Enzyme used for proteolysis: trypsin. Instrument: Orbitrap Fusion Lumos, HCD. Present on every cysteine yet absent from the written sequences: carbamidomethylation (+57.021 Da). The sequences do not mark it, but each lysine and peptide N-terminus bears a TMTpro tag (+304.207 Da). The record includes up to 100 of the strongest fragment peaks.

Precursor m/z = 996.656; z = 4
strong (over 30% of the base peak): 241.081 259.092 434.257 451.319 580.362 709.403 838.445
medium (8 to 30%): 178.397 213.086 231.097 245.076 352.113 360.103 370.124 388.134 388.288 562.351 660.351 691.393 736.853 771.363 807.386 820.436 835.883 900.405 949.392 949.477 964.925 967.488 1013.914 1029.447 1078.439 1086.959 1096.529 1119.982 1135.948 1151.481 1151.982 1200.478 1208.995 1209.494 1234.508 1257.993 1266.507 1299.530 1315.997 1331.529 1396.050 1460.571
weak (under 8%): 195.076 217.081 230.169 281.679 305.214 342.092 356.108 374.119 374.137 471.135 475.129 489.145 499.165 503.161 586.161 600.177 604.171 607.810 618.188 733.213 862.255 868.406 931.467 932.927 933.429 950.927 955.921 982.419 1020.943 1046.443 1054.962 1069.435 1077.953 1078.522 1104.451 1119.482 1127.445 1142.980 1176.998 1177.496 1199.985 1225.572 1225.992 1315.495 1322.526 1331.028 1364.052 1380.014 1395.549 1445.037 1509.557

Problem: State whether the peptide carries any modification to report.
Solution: Yes, report oxidation on M4 and phosphorylation on S11.

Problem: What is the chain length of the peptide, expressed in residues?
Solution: Number of residues: 27.

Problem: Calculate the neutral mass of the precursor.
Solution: 3982.595 Da, the result of (m/z minus 1.00728) times 4.

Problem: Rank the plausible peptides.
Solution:
#1 EPEM[+15.9949]PGPREES[+79.9663]EEEEDEDDEEEEEEEK, high

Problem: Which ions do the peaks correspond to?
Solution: y1 at 451.319 | y2 at 580.362 | y3 at 709.403 | internal EE-H2O at 241.081 | b1 at 434.257 | y4 at 838.445 | internal EE at 259.092 | y5 at 967.488 | b15^2 at 1078.439 | b14-H3PO4^2 at 964.925 | b13-H3PO4^2 at 900.405 | b12-H3PO4^2 at 835.883 | b15-H3PO4^2 at 1029.447 | internal EEE-H2O at 370.124 | b3 at 660.351 | b16-H3PO4^2 at 1086.959 | b4 at 807.386 | b17-H3PO4^2 M+1 at 1151.982 | internal ED at 245.076 | b14^2 at 1013.914 | b18-H3PO4^2 M+1 at 1209.494 | b20-H3PO4^2 M+1 at 1331.529 | y6 at 1096.529 | y2-H2O at 562.351 | internal EEE at 388.134 | y4-H2O at 820.436 | y3-H2O at 691.393 | b13^2 at 949.392 | b16^2 at 1135.948 | internal EE-CO at 231.097 | b19-H3PO4^2 at 1266.507 | b18^2 at 1257.993 | b21-H3PO4^2 M+1 at 1396.050 | b17-H3PO4^2 at 1151.481 | internal DED at 360.103 | b18-H3PO4^2 at 1208.995 | b10^2 at 736.853 | y5-H2O at 949.477 | b17^2 at 1200.478 | b19^2 M+1 at 1315.997 | b11-H3PO4^2 at 771.363 | intact tag at 305.214 | b20-H3PO4^2 at 1331.028 | internal EDED at 489.145 | internal EED at 374.119 | internal EED-H2O at 356.108 | y7 at 1225.572 | internal PEM[+15.9949] at 374.137 | internal DED-H2O at 342.092 | b21-H3PO4^2 at 1395.549 | y2-H2O^2 at 281.679 | b19^2 at 1315.495 | b8^2 at 607.810 | b20^2 at 1380.014 | internal DEDD at 475.129 | y6-H2O at 1078.522 | internal ED-CO at 217.081 | b16-NH3^2 at 1127.445 | b15-H2O^2 at 1069.435 | internal EEED at 503.161